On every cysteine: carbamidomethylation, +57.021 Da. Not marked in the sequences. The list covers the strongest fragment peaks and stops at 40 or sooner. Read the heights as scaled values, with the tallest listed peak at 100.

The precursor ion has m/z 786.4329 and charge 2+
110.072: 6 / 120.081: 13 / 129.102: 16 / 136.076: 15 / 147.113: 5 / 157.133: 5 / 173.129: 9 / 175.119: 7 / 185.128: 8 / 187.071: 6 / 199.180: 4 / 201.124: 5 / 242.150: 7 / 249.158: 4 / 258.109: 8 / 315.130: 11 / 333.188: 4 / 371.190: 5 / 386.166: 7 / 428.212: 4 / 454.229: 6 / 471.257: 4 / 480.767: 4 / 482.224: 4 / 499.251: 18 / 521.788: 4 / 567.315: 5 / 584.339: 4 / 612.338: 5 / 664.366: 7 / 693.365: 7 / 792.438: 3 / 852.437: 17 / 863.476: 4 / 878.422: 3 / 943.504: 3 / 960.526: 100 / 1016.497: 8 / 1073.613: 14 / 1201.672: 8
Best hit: IAGEQLPAVFNVSAR, probability 0.99
Modifications: none; Precursor error: +2.9 ppm; Bonds covered: 10 of 14; Measured neutral mass: 1570.851 Da; Stretches of unproven order: I1-A2, F10-V12, S13-A14
Explained peaks: [(120.081, "immonium F"), (157.133, "a2+"), (175.119, "y1+"), (185.128, "b2+"), (187.071, "int(GE)"), (242.150, "b3+"), (258.109, "int(EQ)"), (315.130, "int(GEQ)"), (333.188, "y3+"), (371.190, "b4+"), (386.166, "int(AGEQ)"), (428.212, "int(GEQL)"), (471.257, "a5+"), (480.767, "y9++"), (482.224, "b5-NH3+"), (499.251, "b5+"), (584.339, "a6+"), (612.338, "b6+"), (693.365, "y6+"), (792.438, "y7+"), (863.476, "y8+"), (943.504, "y9-NH3+"), (960.526, "y9+"), (1073.613, "y10+"), (1201.672, "y11+")]

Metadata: The protease used was trypsin.